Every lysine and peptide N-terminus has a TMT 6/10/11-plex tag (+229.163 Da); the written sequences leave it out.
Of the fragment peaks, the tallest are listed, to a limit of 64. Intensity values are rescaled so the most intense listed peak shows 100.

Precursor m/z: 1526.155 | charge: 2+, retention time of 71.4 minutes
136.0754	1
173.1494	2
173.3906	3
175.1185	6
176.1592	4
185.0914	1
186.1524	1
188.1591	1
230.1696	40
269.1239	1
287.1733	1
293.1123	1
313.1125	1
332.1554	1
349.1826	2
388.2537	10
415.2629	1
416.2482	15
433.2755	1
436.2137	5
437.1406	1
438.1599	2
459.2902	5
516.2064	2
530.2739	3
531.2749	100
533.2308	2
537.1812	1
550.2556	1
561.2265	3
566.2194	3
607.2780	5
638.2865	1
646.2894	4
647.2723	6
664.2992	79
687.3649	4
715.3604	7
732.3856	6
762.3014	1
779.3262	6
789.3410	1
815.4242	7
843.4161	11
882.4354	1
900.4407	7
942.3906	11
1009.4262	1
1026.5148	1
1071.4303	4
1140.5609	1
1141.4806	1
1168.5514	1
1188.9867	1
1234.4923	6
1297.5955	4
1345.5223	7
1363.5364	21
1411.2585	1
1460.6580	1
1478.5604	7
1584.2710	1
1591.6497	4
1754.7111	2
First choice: WDPSQGPGNEYIDEYEYDGGNSSSR
Confidence: 99%
Calculated monoisotopic mass: 3050.3005 Da
Intensity explained: 90%
Bonds covered: 20 of 24
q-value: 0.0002
Protein: Spectrin beta chain (beta-Spec, Q00963)
Location: 10-34
Taxon: Drosophila melanogaster
Observed mass: 3050.295 Da
Residues the ladder does not order: P3-S4, P7-N9
What each peak is:
531.2749: b2
664.2992: y7
230.1696: cleaved tag
1363.5364: y12
416.2482: b1
942.3906: y9
843.4161: b5
388.2537: a1
815.4242: a5
715.3604: b4
1345.5223: y12-H2O
1478.5604: y13
900.4407: b6
1234.4923: y11
647.2723: y7-NH3
175.1185: y1
779.3262: y8
607.2780: y6
436.2137: y4
1071.4303: y10
646.2894: y7-H2O
1591.6497: y14
687.3649: a4
1297.5955: b10
561.2265: PGNEY internal
533.2308: y5-NH3
349.1826: y3
1754.7111: y15
269.1239: PGN internal
136.0754: immonium Y
185.0914: PS internal
1168.5514: b9
293.1123: EY internal
550.2556: y5
762.3014: y8-NH3
332.1554: y3-NH3
537.1812: DEYE internal
1460.6580: b11
882.4354: b6-H2O
1140.5609: a9

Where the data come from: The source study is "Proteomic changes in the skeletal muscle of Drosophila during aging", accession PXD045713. The origin of the sample is Drosophila melanogaster. The sample: run type: fraction series; strain: w1118; material: thorax (skeletal muscle), male; mixed conditions: age 1 week and 8 weeks; fraction: 1. Proteolytic enzyme: trypsin. Tandem mass spectra were obtained on Orbitrap Fusion by means of HCD fragmentation.